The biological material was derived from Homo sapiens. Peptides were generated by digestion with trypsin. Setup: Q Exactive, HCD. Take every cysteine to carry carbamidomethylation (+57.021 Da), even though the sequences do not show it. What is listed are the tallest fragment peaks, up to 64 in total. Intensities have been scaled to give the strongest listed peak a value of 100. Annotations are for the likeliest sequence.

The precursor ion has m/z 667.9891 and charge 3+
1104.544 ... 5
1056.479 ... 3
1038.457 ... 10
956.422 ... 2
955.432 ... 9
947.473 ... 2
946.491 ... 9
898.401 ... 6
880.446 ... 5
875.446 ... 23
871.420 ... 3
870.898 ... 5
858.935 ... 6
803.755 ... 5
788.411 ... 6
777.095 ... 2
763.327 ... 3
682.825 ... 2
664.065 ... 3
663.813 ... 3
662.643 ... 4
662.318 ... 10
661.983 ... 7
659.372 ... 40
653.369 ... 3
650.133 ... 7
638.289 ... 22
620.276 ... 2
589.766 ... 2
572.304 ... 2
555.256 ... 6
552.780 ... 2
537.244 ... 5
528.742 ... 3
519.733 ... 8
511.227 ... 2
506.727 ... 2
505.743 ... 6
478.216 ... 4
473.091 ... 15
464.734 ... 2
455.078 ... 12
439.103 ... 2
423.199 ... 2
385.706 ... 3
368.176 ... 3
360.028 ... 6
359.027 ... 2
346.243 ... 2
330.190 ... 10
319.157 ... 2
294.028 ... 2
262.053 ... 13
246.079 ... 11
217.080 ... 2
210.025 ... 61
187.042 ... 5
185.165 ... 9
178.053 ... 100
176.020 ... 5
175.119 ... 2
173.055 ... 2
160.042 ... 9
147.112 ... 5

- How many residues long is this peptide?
  Length: 18 residues.

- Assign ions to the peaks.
  147.112: y1, 346.243: y3, 659.372: y6, 330.190: y6^2, 788.411: y7, 875.446: y8, 946.491: y9, 1104.544: y11, 552.780: y11^2, 682.825: y13^2, 173.055: b1, 423.199: b3, 537.244: b4, 638.289: b5, 368.176: b6^2, 898.401: b7, 955.432: b8, 478.216: b8^2, 1056.479: b9, 528.742: b9^2, 385.706: y7-18^2, 464.734: y9-18^2, 620.276: b5-18, 1038.457: b9-18, 519.733: b9-18^2, 555.256: b10-18^2, 661.983: prec-18^3, 662.318: prec-17^3

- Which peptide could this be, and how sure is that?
  [+43.0058]-ELHNTPYGTASEPSEKAK
Confidence: fairly confident

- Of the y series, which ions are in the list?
  y1, y3, y6, y7, y8, y9, y11 and y13.

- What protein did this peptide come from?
  BTB/POZ domain-containing protein KCTD5 (KCTD5, Q9NXV2), residues 208 to 225.